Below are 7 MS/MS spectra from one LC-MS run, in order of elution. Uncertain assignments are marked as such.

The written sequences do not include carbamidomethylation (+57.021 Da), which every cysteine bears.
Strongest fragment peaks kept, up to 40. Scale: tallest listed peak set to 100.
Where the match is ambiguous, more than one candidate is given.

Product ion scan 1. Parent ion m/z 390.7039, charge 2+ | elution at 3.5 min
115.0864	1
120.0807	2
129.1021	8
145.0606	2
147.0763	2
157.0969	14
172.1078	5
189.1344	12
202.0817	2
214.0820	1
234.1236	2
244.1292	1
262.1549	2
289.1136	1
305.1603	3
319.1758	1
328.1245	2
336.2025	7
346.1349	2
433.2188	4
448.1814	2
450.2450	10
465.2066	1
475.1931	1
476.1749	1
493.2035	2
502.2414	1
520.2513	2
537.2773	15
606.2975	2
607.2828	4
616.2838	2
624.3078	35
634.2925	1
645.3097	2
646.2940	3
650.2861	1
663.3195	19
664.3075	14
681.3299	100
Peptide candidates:
1. VGSAQYR [more likely than not, 75%]
Peak labels:
* 129.1021 = a2
* 145.0606 = int. GS
* 157.0969 = b2
* 244.1292 = b3
* 520.2513 = y4-NH3
* 537.2773 = y4
* 607.2828 = y5-NH3
* 624.3078 = y5
* 663.3195 = y6-H2O
* 664.3075 = y6-NH3
* 681.3299 = y6

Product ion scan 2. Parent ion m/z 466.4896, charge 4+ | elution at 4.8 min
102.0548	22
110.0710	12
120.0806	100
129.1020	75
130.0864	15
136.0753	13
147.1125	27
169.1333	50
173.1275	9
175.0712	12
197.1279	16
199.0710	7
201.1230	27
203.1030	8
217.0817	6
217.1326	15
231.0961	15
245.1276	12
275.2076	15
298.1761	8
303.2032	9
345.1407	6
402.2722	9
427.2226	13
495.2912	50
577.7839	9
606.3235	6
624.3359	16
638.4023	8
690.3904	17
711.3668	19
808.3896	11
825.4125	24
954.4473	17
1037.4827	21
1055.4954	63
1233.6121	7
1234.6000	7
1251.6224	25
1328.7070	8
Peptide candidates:
1. VEDSSSNGQAHIHVVGVK [about even, 60%]
Peak labels:
* 102.0548 = E immonium
* 110.0710 = H immonium
* 129.1020 = y1-H2O
* 130.0864 = y1-NH3
* 147.1125 = y1
* 201.1230 = a2
* 303.2032 = y3
* 402.2722 = y4
* 638.4023 = y6
* 1328.7070 = y13-NH3

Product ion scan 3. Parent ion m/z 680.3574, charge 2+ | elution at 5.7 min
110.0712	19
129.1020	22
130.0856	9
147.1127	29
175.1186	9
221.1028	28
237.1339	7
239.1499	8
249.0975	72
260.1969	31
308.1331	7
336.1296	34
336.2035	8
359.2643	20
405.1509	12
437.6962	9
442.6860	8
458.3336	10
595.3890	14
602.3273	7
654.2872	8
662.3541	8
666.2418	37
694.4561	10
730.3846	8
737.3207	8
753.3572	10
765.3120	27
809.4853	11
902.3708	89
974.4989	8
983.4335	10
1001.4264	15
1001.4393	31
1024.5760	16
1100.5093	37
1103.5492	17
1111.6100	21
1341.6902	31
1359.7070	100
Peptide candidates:
1. [Gln->pyro-Glu]-QHSSQDVHVVLK [almost certain, 99%]
Mods: cyclisation to pyroglutamate on the N-terminus; Theoretical neutral mass: 1358.6943 Da; Matched intensity: 73%
Peak labels:
* 110.0712 = H immonium
* 129.1020 = y1-H2O
* 130.0856 = y1-NH3
* 147.1127 = y1
* 221.1028 = a2
* 237.1339 = int. VH
* 249.0975 = b2
* 260.1969 = y2
* 308.1331 = a3
* 336.1296 = b3
* 336.2035 = int. VHV
* 359.2643 = y3
* 405.1509 = b4-H2O
* 442.6860 = b8-H2O^2
* 458.3336 = y4
* 595.3890 = y5
* 666.2418 = b6
* 694.4561 = y6
* 737.3207 = a7
* 765.3120 = b7
* 809.4853 = y7
* 902.3708 = b8
* 983.4335 = b9-H2O
* 1001.4393 = b9
* 1024.5760 = y9
* 1100.5093 = b10
* 1111.6100 = y10

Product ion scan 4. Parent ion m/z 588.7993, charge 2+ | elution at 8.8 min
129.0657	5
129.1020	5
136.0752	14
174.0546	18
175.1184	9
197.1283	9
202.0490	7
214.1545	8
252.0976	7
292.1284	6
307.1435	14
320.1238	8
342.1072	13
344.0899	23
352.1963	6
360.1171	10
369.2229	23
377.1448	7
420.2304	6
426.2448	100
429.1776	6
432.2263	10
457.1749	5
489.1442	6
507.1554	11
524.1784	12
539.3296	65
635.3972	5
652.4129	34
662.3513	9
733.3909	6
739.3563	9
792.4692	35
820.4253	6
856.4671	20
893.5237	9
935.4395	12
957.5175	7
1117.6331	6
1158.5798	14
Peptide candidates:
1. QLDSALEICK [highly likely, 90%]
Mods: only the fixed ones; Theoretical neutral mass: 1175.5856 Da; Matched intensity: 13%
Peak labels:
* 129.1020 = y1-H2O
* 214.1545 = a2
* 307.1435 = y2
* 420.2304 = y3
* 662.3513 = y5
* 733.3909 = y6
* 739.3563 = b7-H2O
* 820.4253 = y7
* 935.4395 = y8

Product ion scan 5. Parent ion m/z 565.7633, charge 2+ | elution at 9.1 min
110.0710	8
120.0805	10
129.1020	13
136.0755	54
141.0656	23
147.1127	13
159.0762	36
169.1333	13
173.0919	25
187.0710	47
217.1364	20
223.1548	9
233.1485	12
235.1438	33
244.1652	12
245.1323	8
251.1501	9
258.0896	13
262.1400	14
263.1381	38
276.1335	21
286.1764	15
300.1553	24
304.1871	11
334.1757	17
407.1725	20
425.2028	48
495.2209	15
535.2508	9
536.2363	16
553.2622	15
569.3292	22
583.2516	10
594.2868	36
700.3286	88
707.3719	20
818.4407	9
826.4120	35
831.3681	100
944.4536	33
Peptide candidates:
1. GEIMFQYDK [almost certain, 99%]
Mods: none; Theoretical neutral mass: 1129.5114 Da; Matched intensity: 60%
Peak labels:
* 120.0805 = F immonium
* 129.1020 = y1-H2O
* 136.0755 = Y immonium
* 147.1127 = y1
* 159.0762 = a2
* 187.0710 = b2
* 217.1364 = int. IM-CO
* 245.1323 = int. IM
* 262.1400 = y2
* 276.1335 = int. FQ
* 300.1553 = b3
* 407.1725 = int. MFQ
* 425.2028 = y3
* 535.2508 = y4-H2O
* 536.2363 = y4-NH3
* 553.2622 = y4
* 700.3286 = y5
* 831.3681 = y6
* 944.4536 = y7

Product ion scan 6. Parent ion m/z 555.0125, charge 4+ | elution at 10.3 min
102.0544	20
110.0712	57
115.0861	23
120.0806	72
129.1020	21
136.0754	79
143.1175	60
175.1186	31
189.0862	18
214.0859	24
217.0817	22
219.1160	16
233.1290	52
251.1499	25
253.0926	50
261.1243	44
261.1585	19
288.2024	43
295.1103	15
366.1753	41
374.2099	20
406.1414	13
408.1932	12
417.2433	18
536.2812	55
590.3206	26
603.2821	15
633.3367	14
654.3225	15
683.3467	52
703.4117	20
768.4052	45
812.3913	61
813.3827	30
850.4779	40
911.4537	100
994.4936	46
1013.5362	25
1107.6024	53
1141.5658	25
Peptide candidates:
1. GIIHDPYSEFM[Oxidation]VEEHELR [almost certain, 99%]
Mods: oxidation on M11; Theoretical neutral mass: 2216.0208 Da; Matched intensity: 72%
Peak labels:
* 102.0544 = E immonium
* 110.0712 = H immonium
* 120.0806 = F immonium
* 136.0754 = Y immonium
* 143.1175 = a2
* 175.1186 = y1
* 189.0862 = int. SE-CO
* 217.0817 = int. SE
* 233.1290 = int. PY-CO
* 251.1499 = int. IH
* 253.0926 = int. HD
* 261.1243 = int. PY
* 288.2024 = y2
* 295.1103 = int. FM[Oxidation]
* 366.1753 = int. IHD
* 417.2433 = y3
* 536.2812 = b5
* 603.2821 = y9^2
* 633.3367 = b6
* 683.3467 = y5
* 812.3913 = y6
* 911.4537 = y7
* 994.4936 = y8-CH4SO
* 1141.5658 = y9-CH4SO

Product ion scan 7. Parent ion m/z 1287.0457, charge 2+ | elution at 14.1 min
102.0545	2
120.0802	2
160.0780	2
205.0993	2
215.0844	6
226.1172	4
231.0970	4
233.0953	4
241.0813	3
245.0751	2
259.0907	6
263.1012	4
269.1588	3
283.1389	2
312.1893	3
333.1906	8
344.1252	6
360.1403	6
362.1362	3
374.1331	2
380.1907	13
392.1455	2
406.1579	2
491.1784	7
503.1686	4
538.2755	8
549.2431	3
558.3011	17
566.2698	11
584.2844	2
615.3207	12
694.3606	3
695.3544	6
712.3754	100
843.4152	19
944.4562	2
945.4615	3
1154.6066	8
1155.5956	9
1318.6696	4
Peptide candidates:
1. MTEEFDEDSGDYPLTMPGPQWK [highly likely, 90%]
Mods: none; Theoretical neutral mass: 2572.0774 Da; Matched intensity: 88%
Peak labels:
* 102.0545 = E immonium
* 120.0802 = F immonium
* 205.0993 = a2
* 215.0844 = b2-H2O
* 226.1172 = int. PQ
* 231.0970 = int. TE
* 233.0953 = b2
* 241.0813 = int. EE-H2O
* 245.0751 = int. DE
* 259.0907 = int. EE
* 263.1012 = int. FD
* 283.1389 = int. GPQ
* 312.1893 = int. PLT
* 333.1906 = y2
* 344.1252 = b3-H2O
* 360.1403 = int. TEE
* 362.1362 = b3
* 374.1331 = int. EFD-H2O
* 380.1907 = int. PGPQ
* 392.1455 = int. EFD
* 406.1579 = int. EEF
* 491.1784 = b4
* 558.3011 = y4
* 566.2698 = int. PGPQW
* 615.3207 = y5
* 695.3544 = y6-NH3
* 712.3754 = y6
* 843.4152 = y7
* 944.4562 = y8
* 945.4615 = y8+i
* 1154.6066 = y10

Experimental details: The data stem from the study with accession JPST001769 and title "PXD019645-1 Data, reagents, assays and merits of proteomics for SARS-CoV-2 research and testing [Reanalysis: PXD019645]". Proteins were subjected to digestion with trypsin. The instrument used was Orbitrap Fusion Lumos.